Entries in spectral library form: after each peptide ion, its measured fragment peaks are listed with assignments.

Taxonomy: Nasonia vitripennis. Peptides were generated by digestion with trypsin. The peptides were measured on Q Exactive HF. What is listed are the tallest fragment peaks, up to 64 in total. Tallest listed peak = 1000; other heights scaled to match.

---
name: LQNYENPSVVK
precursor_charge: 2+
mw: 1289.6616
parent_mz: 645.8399
mz_values: [101.071,110.071,120.081,129.102,130.086,131.118,133.061,136.075,147.113,157.097,175.119,185.092,197.128,208.098,214.155,225.098,225.122,226.082,226.120,233.093,242.149,243.108,243.149,244.092,246.180,250.118,258.145,262.138,275.173,278.113,286.139,304.163,339.166,345.249,356.191,361.209,383.230,407.157,487.253,490.249,493.240,497.271,506.319,521.199,529.333,580.289,628.322,643.379,772.421,787.335,796.504,804.349,806.405,857.405,883.535,917.508,935.480,936.500,1011.634,1012.629,1032.499,1049.523,1160.561,1188.564]
intensity_values: [106,312,81,538,117,614,30,440,285,32,97,27,27,91,36,34,339,35,73,35,692,72,86,109,178,83,70,121,27,184,134,34,33,32,180,63,27,60,72,34,140,26,102,30,446,142,76,263,305,31,574,35,32,28,338,26,275,104,59,65,153,1000,141,67]
annotation: ["imm(Q)",null,null,"y1-H2O+","y1-NH3+",null,null,"imm(Y)","y1+","int PS-CO",null,"int PS",null,null,"a2+",null,"b2-NH3+","int EN-H2O",null,null,"b2+","int QN",null,"int EN","y2+","int NY-CO",null,null,null,"int NY",null,null,"b3-NH3+","y3+","b3+",null,"int PSVV","int NYE",null,null,null,null,null,"int NYEN","y5+","y10-H2O++",null,"y6+","y7+",null,null,null,null,null,null,null,"y8+",null,null,null,"y9-NH3+","y9+","y10-NH3+",null]
Probability correct: 99%

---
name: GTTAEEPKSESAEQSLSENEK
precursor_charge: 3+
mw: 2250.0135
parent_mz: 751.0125
mz_values: [159.076,173.091,196.108,216.520,224.102,226.155,242.113,295.136,302.465,313.151,331.161,390.197,431.179,458.719,460.206,484.462,519.242,571.239,589.247,594.770,600.290,606.273,719.356,729.340,784.372,806.385,823.378,831.891,840.900,858.398,887.909,916.429,917.425,934.449,940.960,951.920,960.938,996.452,1031.465,1047.470,1063.485,1188.526,1317.582,1318.567]
intensity_values: [63,71,60,74,102,226,282,86,58,200,62,246,68,88,94,56,196,61,60,76,226,959,452,268,62,1000,69,328,107,74,76,65,329,383,93,73,175,200,77,95,172,85,222,85]
annotation: ["b2+","int TA",null,null,null,"int PK","b3-H2O+",null,null,"b4-H2O+","b4+","y3+","int TAEE","y8-H2O++","b5+",null,"y4+","b6-H2O+","b6+","b12++",null,"y5+","y6+",null,null,"y7+","b16++","y15++",null,null,"y16-NH3++","y8-H2O+","y8-NH3+","y8+",null,"y17-H2O++","y17++","y18++",null,null,"y9+","b12+","b13+",null]
Probability correct: 99%

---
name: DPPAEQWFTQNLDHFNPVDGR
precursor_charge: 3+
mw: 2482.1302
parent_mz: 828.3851
mz_values: [171.077,175.119,185.092,185.165,196.060,212.103,213.086,232.140,292.128,298.140,310.139,325.187,347.169,381.176,426.199,471.235,510.218,538.272,543.289,568.316,585.291,612.283,638.275,657.332,741.432,742.420,756.864,758.009,784.383,790.039,790.372,804.397,811.443,824.362,830.397,911.528,915.437,923.433,941.455,970.467,971.433,978.475,978.951,987.467,1043.472,1043.988,1051.986,1056.483,1078.996,1087.506,1097.500,1119.526,1127.526,1136.037,1169.583,1210.681,1274.563,1283.602,1512.714,1513.694,1615.738,1659.783,1660.807,2040.945]
intensity_values: [94,106,1000,127,176,96,415,853,180,165,272,113,90,202,197,102,167,138,522,122,84,119,159,367,287,93,227,148,86,224,358,302,138,104,303,85,103,332,329,123,137,86,180,157,139,102,235,242,103,212,143,83,271,717,110,140,149,137,177,136,104,144,118,116]
annotation: [null,"y1+","a2+",null,null,"int NP","b2+","y2+","b3-H2O+","int PAE","b3+",null,"y3+","b4+","int PAEQ","y8++","b5+",null,"y5+",null,"y10++",null,"b6+","y6+",null,null,"y13++",null,null,"y20+++","y20+++ M+1","y7+",null,"b7+","y14++",null,null,"y15++","y8+",null,"b8+","y16-H2O++","y16-NH3++","y16++","y17-NH3++",null,"y17++","y9+","y18-NH3++","y18++",null,null,"y19-NH3++","y19++","y10+",null,null,"y11+","y13+",null,null,"y14+",null,null]
Probability correct: 99%

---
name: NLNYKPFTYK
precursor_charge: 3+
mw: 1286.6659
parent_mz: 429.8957
mz_values: [98.984,102.055,110.071,120.081,124.039,129.102,130.086,136.075,141.066,141.102,147.112,155.117,167.055,173.128,175.119,183.112,185.165,188.037,200.139,200.160,201.123,205.064,208.953,211.107,228.134,250.118,278.114,288.202,292.164,308.126,310.174,328.173,346.176,359.027,392.222,395.208,395.543,398.756,401.284,411.222,418.542,419.733,421.196,437.250,473.755,478.745,503.292,514.369,521.786,522.265,530.775,558.285,585.405,592.311,637.334,654.321,655.343,656.337,656.453,658.412,703.408,783.437,874.445,946.497]
intensity_values: [96,34,73,278,90,1000,201,428,60,80,334,126,74,131,118,244,33,34,647,27,97,72,31,131,116,184,29,32,120,51,195,106,87,372,29,29,33,31,67,187,94,32,31,35,54,58,30,78,29,78,139,107,84,196,88,27,618,206,176,27,67,132,29,34]
annotation: [null,null,null,"imm(F)",null,"y1-H2O+","y1-NH3+","imm(Y)",null,null,"y1+",null,null,null,null,null,null,null,"a2+",null,null,null,null,"b2-NH3+","b2+","int NY-CO","int NY",null,"y2-H2O+",null,"y2+","y5++","int PFT",null,"y6++",null,null,null,null,"y3+",null,null,null,null,"y7++",null,null,null,null,"y8-NH3++","y8++","y4+",null,null,"y5-H2O+",null,"y5+",null,null,null,null,"y6+",null,"y7+"]
Probability correct: 99%